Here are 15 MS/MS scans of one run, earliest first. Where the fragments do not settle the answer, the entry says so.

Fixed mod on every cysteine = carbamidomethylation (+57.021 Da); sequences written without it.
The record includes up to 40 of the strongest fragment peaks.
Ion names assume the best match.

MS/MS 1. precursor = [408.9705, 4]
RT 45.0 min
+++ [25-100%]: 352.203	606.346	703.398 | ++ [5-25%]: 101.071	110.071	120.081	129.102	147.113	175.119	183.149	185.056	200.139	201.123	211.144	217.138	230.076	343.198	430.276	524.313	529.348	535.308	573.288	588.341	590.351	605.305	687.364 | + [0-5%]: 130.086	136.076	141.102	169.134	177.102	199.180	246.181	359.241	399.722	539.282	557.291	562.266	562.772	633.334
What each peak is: {"y1": 175.119, "y3": 359.241, "y4": 430.276, "y5": 529.348, "y10^2": 524.313, "y11^2": 588.341, "b2": 230.076, "imm(Q)": 101.071, "imm(H)": 110.071}
Candidates:
1) DNDIQGRPAHVAAIR	very high
Modifications: none
Neutral mass: 1631.853 Da
Another precursor seems to contribute: LPATSSLK (2+), giving y1 147.113, b2 211.144, y5 535.308, b6 557.291, y6 606.346, y7 703.398

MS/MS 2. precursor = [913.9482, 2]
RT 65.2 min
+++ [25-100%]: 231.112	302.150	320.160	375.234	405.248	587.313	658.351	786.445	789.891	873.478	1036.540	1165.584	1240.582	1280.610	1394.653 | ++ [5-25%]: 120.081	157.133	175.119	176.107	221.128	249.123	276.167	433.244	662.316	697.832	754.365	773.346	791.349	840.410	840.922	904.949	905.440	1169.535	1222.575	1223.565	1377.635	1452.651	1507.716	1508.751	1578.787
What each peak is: {"y1": 175.119, "y2": 276.167, "y3": 375.234, "y5": 587.313, "y6": 658.351, "y7": 786.445, "y8": 873.478, "y9": 1036.540, "y10": 1165.584, "y11": 1280.610, "y12": 1394.653, "y12^2": 697.832, "y13^2": 754.365, "y14": 1578.787, "y14^2": 789.891, "y15^2": 840.410, "b2": 249.123, "b3": 320.160, "b4": 433.244, "b6": 662.316, "b7": 791.349, "b10": 1169.535, "b11": 1240.582, "b13": 1452.651, "y12-NH3": 1377.635, "b2-H2O": 231.112, "b3-H2O": 302.150, "b7-H2O": 773.346, "b11-H2O": 1222.575, "b11-NH3": 1223.565, "a2": 221.128, "a4": 405.248, "precursor-H2O^2": 904.949, "precursor-NH3^2": 905.440, "imm(F)": 120.081}
Candidates:
1) FTAINDEYSKAPDVTR	very high
Modifications: none
Neutral mass: 1825.882 Da

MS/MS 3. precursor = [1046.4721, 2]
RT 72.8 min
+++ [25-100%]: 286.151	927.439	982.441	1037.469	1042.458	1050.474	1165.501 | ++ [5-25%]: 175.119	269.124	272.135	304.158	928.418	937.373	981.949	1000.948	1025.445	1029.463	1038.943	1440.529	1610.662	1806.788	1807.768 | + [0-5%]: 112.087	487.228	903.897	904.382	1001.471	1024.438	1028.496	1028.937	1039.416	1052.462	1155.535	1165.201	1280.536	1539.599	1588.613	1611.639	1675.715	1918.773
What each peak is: {"y1": 175.119, "y8": 1050.474, "y9": 1165.501, "y10": 1280.536, "y13": 1610.662, "y15": 1806.788, "y15^2": 903.897, "y16^2": 981.949, "b2": 286.151, "b8": 927.439, "b9": 1042.458, "b10": 1155.535, "b14": 1675.715, "y2-NH3": 272.135, "y4-NH3": 487.228, "b2-NH3": 269.124, "b9-H2O": 1024.438, "b9-NH3": 1025.445, "precursor-H2O^2": 1037.469, "imm(R-NH3)": 112.087}
Candidates:
1) ERPVAVCDDISCWSQNR	very high
Modifications: only the fixed ones
Neutral mass: 2090.930 Da

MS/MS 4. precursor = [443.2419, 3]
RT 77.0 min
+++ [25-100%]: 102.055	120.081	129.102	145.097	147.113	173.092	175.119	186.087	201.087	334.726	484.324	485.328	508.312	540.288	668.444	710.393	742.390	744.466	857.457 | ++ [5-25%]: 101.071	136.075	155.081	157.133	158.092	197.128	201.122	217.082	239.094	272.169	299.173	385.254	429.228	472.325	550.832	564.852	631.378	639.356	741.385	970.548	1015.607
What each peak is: {"y1": 175.119, "y4": 540.288, "y5": 639.356, "y6": 710.393, "y7": 857.457, "y8": 970.548, "b2": 173.092, "y1-NH3": 158.092, "b2-H2O": 155.081, "a2": 145.097, "internal-AN": 186.087, "internal-NAL": 299.173, "imm(F)": 120.081}
Candidates:
1) TANALFAVHLDR	very high
Modifications: none
Neutral mass: 1326.704 Da

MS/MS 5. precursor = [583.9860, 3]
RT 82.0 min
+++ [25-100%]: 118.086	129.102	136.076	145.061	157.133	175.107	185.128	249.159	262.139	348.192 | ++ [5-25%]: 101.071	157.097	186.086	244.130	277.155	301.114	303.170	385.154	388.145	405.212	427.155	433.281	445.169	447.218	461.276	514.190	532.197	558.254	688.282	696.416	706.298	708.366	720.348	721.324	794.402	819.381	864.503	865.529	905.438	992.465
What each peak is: {"y6": 696.416, "y8": 864.503, "b4-NH3": 385.154, "a1": 101.071}
Candidates:
1) QMAAVIGGASPASIALHR	low
Neutral mass: 1748.936 Da
Another precursor seems to contribute: IAYIGSDGQSGV (2+), giving y1 118.086, y2 175.107, b2 185.128, y3 262.139, b3 348.192, y5 447.218, b4 461.276, y8 706.298, y9 819.381, b9 905.438, b10 992.465

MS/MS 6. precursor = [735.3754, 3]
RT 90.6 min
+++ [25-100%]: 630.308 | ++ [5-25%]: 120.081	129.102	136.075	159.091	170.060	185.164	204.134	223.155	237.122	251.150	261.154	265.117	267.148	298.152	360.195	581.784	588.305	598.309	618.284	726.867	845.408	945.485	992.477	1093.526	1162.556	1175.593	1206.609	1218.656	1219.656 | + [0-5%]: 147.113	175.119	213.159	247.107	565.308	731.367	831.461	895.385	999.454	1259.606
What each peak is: {"y1": 147.113, "y2": 204.134, "y5^2": 267.148, "y8": 895.385, "y17^2": 945.485, "y1-H2O": 129.102, "b2-NH3": 298.152, "imm(W)": 159.091}
Candidates:
1) WKDIIRPSSLLDSCTIDGK	high
Modifications: only the fixed ones
Neutral mass: 2203.104 Da
Another precursor seems to contribute: YTLTFNIEEGQR (2+), giving y1 175.119, b2 265.117, y5 618.284, y6 731.367, y7 845.408, y8 992.477, y9 1093.526, y10 1206.609

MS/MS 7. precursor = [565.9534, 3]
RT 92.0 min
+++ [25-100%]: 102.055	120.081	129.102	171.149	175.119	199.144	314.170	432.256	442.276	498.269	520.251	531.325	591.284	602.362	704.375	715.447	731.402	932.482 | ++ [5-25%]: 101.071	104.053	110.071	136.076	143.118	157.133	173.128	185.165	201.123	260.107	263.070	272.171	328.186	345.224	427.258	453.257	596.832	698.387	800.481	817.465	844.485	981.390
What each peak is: {"y1": 175.119, "y3": 345.224, "y4": 432.256, "y5": 531.325, "y6": 602.362, "y7": 715.447, "y8": 844.485, "b2": 260.107, "b8": 981.390, "internal-EIA": 314.170, "imm(Q)": 101.071, "imm(E)": 102.055, "imm(M)": 104.053, "imm(F)": 120.081}
Candidates:
1) MQSFEQTEIAVSGLR	very high
Modifications: none
Neutral mass: 1694.838 Da

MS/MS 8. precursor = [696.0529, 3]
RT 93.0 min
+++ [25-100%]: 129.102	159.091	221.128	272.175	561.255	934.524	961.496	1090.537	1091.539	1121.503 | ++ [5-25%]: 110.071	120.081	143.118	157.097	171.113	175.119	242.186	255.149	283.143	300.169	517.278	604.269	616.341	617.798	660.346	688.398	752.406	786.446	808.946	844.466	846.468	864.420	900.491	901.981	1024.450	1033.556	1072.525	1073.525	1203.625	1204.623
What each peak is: {"y9": 1033.556, "y9^2": 517.278, "y12^2": 660.346, "y14^2": 752.406, "y15^2": 808.946, "y16^2": 844.466, "y17^2": 901.981, "b2": 171.113, "y1-H2O": 129.102, "a2": 143.118, "imm(H)": 110.071, "imm(F)": 120.081}
Candidates:
1) VALDAILAASQPHHFPAVTK	high
Modifications: none
Neutral mass: 2085.137 Da
Another precursor seems to contribute: WIEDGTADTILR (2+), giving y1 175.119, b2 300.169, y6 688.398, y8 846.468, y9 961.496, y10 1090.537, y11 1203.625

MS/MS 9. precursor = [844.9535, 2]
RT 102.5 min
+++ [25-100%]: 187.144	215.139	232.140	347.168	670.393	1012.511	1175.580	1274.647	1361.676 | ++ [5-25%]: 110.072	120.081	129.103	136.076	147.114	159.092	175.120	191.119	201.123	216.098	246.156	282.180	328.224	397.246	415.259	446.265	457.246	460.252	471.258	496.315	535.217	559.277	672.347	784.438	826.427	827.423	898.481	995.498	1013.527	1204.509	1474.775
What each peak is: {"y1": 175.120, "y2": 232.140, "y3": 347.168, "y4": 460.252, "y6": 670.393, "y7": 784.438, "y8": 898.481, "y9": 1012.511, "y10": 1175.580, "y11": 1274.647, "y12": 1361.676, "y13": 1474.775, "b2": 215.139, "b3": 328.224, "b4": 415.259, "y9-NH3": 995.498, "y12-H2O^2": 672.347, "b4-H2O": 397.246, "b5-H2O": 496.315, "a2": 187.144, "internal-LS": 201.123, "imm(Y)": 136.076}
Candidates:
1) TILSVYNNNPLIDGR	very high
Modifications: none
Neutral mass: 1687.892 Da

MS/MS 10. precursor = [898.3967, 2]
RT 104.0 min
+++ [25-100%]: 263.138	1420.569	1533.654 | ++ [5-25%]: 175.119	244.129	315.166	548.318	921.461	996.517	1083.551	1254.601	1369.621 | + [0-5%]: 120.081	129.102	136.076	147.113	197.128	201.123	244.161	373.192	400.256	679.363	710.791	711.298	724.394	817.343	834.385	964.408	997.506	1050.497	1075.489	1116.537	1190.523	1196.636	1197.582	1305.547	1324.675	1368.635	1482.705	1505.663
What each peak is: {"y2": 263.138, "y7": 834.385, "b12": 1075.489, "b13": 1190.523, "b14": 1305.547, "b15": 1420.569, "b15^2": 710.791, "b16": 1533.654, "a16": 1505.663, "imm(F)": 120.081, "b15^2 isotope": 711.298}
Candidates:
1) GGGGGGNFSRDLDDDIPF	high
Modifications: none
Neutral mass: 1794.779 Da

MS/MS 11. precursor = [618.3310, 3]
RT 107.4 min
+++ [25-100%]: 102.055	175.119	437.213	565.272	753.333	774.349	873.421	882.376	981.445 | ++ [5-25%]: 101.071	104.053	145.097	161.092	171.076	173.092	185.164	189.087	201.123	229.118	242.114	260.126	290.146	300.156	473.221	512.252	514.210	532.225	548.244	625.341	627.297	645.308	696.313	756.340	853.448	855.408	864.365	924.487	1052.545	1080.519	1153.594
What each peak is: {"y1": 175.119, "y4": 512.252, "y5": 625.341, "y7": 853.448, "y8": 924.487, "y9": 1052.545, "y10": 1153.594, "b2": 189.087, "b3": 260.126, "b2-H2O": 171.076, "b3-H2O": 242.114, "a2": 161.092, "imm(Q)": 101.071, "imm(E)": 102.055}
Candidates:
1) TSAIDLVTQADLLAEHR	very high
Modifications: none
Neutral mass: 1851.971 Da
Another precursor seems to contribute: TAETELEVVEGMQFDR (3+), giving b2 173.092, y2 290.146, y3 437.213, b5 532.225, y4 565.272, b6 645.308, y5 696.313, y6 753.333, b7 774.349, b8 873.421, y7 882.376, y8 981.445, y9 1080.519

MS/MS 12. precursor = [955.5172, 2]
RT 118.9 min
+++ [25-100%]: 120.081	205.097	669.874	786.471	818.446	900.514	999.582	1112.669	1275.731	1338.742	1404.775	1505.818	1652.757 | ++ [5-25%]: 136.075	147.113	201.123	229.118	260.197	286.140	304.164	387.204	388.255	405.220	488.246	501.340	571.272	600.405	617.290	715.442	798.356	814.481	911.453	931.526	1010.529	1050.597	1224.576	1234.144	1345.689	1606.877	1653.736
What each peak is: {"y1": 147.113, "y2": 260.197, "y3": 388.255, "y4": 501.340, "y5": 600.405, "y6": 715.442, "y7": 786.471, "y8": 900.514, "y9": 999.582, "y10": 1112.669, "y11": 1275.731, "y12": 1404.775, "y13": 1505.818, "y14": 1606.877, "b2": 205.097, "b3": 304.164, "b4": 405.220, "b7": 798.356, "b8": 911.453, "b9": 1010.529, "b4-H2O": 387.204, "b5-H2O": 488.246, "b6-H2O": 617.290, "internal-VT": 201.123, "internal-ADV": 286.140, "imm(F)": 120.081, "imm(Y)": 136.075}
Candidates:
1) FGVTTEYLVNADVLQIK	very high
Modifications: none
Neutral mass: 1909.020 Da
Another precursor seems to contribute: DLVNEPPNVLGPVEFAAK (2+), giving b2 229.118, b5 571.272, y8 818.446, y9 931.526, y13 1338.742

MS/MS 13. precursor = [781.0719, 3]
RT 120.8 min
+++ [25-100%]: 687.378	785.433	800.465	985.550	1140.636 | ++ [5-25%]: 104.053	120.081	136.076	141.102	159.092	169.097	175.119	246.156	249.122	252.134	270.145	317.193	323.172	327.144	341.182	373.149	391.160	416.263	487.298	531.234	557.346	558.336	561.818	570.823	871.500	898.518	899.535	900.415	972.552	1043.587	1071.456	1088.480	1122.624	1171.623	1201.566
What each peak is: {"y1": 175.119, "y2": 246.156, "y3": 317.193, "y4": 416.263, "y5": 487.298, "y6": 558.336, "y7": 687.378, "y8": 800.465, "y9": 871.500, "y10": 972.552, "y11": 1043.587, "y12": 1140.636, "y12^2": 570.823, "b8": 900.415, "b10": 1088.480, "b11": 1201.566, "y12-H2O": 1122.624, "y12-H2O^2": 561.818, "b3-H2O": 327.144, "b10-NH3": 1071.456, "internal-PA-CO": 141.102, "internal-PA": 169.097, "internal-PAT-H2O": 252.134, "internal-PAT": 270.145, "internal-PATA": 341.182, "imm(M)": 104.053, "imm(W)": 159.092}
Candidates:
1) WSAIEAQNMGIPATAIEAAVAAR	very high
Modifications: none
Neutral mass: 2340.194 Da
Another precursor seems to contribute: EFNWSLPMPTIAR (2+), giving b3 391.160, y7 785.433, y8 898.518, y9 985.550, y10 1171.623

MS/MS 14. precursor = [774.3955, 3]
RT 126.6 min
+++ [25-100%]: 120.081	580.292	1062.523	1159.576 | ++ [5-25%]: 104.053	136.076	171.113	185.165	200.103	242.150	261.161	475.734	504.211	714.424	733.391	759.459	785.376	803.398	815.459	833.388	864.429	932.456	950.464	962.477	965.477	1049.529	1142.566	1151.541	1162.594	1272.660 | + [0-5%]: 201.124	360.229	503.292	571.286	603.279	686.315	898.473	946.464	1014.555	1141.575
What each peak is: {"y4": 503.292, "y7": 864.429, "y8": 965.477, "y9": 1062.523, "y10": 1159.576, "y10^2": 580.292, "y11": 1272.660, "b5": 504.211, "b6": 603.279, "b8": 803.398, "b9": 950.464, "b10": 1049.529, "y10-H2O": 1141.575, "y10-H2O^2": 571.286, "b9-H2O": 932.456, "internal-SI": 201.124, "internal-LQ": 242.150, "internal-IF": 261.161, "internal-IFV": 360.229, "imm(M)": 104.053, "imm(F)": 120.081}
Candidates:
1) MSADVVSIFVLPPTMTELQSR	high
Modifications: none
Neutral mass: 2320.165 Da

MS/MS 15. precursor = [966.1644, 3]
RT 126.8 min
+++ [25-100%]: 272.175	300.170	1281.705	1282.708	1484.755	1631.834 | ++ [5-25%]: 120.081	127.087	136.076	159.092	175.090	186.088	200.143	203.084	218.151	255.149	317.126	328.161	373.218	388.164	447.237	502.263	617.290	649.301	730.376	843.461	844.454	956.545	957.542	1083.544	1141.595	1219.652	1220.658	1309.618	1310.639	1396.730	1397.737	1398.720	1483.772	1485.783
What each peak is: {"y2": 218.151, "y21^2": 1141.595, "y23^2": 1219.652, "b2": 203.084, "b3": 317.126, "b4": 388.164, "a2": 175.090, "imm(F)": 120.081, "imm(Y)": 136.076}
Candidates:
1) AMNAAGVTEVIYEGINVGDKDFSALIAK	low
Neutral mass: 2895.471 Da
Another precursor seems to contribute: WLFSDPDILILDEPTR (2+), giving b2 300.170, y3 373.218, b3 447.237, y4 502.263, y5 617.290, b5 649.301, y6 730.376, y7 843.461, y8 956.545, y11 1281.705, y12 1396.730

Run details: enzyme=trypsin. The instrument was Orbitrap Exploris 480, and the fragmentation method was HCD.